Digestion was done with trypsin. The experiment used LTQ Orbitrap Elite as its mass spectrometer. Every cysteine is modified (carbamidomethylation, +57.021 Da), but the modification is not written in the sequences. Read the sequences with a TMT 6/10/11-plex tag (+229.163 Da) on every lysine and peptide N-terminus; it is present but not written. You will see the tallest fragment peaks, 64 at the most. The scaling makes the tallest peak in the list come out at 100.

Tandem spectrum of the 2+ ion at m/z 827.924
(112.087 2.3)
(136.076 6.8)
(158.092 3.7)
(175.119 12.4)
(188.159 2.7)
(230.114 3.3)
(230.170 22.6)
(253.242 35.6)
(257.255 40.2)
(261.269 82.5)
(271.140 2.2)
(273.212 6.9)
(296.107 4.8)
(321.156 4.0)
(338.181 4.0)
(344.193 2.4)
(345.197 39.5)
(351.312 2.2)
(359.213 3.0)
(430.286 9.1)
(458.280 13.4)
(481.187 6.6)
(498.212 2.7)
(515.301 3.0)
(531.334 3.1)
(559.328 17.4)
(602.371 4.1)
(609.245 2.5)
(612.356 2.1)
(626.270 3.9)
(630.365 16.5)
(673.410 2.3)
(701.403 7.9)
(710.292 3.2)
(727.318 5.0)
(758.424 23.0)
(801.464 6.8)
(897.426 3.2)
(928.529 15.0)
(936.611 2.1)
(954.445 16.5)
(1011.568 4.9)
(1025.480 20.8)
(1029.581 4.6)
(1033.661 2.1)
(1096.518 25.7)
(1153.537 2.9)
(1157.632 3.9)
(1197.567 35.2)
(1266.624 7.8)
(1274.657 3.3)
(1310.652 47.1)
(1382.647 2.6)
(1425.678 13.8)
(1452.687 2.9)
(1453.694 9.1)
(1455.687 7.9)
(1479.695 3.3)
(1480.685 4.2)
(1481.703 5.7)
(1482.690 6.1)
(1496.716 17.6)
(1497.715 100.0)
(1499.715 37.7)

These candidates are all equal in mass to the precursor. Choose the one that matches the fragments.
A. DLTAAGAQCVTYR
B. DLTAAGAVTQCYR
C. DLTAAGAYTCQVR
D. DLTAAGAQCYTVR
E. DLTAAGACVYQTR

B, peptide DLTAAGAVTQCYR. Number of matched b and y ions: 14 for A, 20 for B, 13 for C, 13 for D and 13 for E.

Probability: 99%
Marked peaks: {"112.087": "imm R-NH3", "136.076": "imm Y", "158.092": "y1-NH3+", "175.119": "y1+", "230.114": "int TQ", "230.170": "intact tag", "271.140": "int AAGA", "321.156": "y2-NH3+", "338.181": "y2+", "345.197": "b1+", "430.286": "a2+", "458.280": "b2+", "481.187": "y3-NH3+", "498.212": "y3+", "531.334": "a3+", "559.328": "b3+", "602.371": "a4+", "609.245": "y4-NH3+", "612.356": "b4-H2O+", "626.270": "y4+", "630.365": "b4+", "673.410": "a5+", "701.403": "b5+", "710.292": "y5-NH3+", "727.318": "y5+", "758.424": "b6+", "897.426": "y7+", "928.529": "b8+", "954.445": "y8+", "1011.568": "b9-H2O+", "1025.480": "y9+", "1029.581": "b9+", "1096.518": "y10+", "1157.632": "b10+", "1197.567": "y11+", "1310.652": "y12+"}